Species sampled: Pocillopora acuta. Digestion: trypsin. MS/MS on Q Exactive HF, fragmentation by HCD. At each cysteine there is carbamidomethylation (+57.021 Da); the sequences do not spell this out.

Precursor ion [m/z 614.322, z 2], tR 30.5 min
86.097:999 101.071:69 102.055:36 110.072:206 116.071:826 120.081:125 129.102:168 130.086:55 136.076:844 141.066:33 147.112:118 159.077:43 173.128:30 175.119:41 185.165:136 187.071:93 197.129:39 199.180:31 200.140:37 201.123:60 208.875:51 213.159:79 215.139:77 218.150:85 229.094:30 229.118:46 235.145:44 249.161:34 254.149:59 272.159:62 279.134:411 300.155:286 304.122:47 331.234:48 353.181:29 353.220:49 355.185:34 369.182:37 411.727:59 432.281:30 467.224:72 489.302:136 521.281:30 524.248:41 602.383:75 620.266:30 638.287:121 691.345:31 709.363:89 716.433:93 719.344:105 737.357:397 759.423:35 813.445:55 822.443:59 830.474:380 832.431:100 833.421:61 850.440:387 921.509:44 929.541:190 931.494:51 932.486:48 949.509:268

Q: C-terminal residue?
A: The residue is proline (P).

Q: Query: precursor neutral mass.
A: It comes to 1226.629 Da, via (m/z − 1.00728) × 2.

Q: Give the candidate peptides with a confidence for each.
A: ESLHGNVIVYP 0.99

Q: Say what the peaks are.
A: 116.07 y1; 279.13 y2; 467.22 b4; 524.25 b5; 638.29 b6; 737.36 b7; 369.18 b7^2+; 850.44 b8; 949.51 b9; 719.34 b7-18; 832.43 b8-18; 833.42 b8-17; 931.49 b9-18; 932.49 b9-17; 102.06 a1; 709.36 a7; 822.44 a8; 921.51 a9; 173.13 int(SL-28); 185.17 int(VI-28); 201.12 int(SL); 213.16 int(VI); 86.10 Imm-L/I; 110.07 Imm-H; 136.08 Imm-Y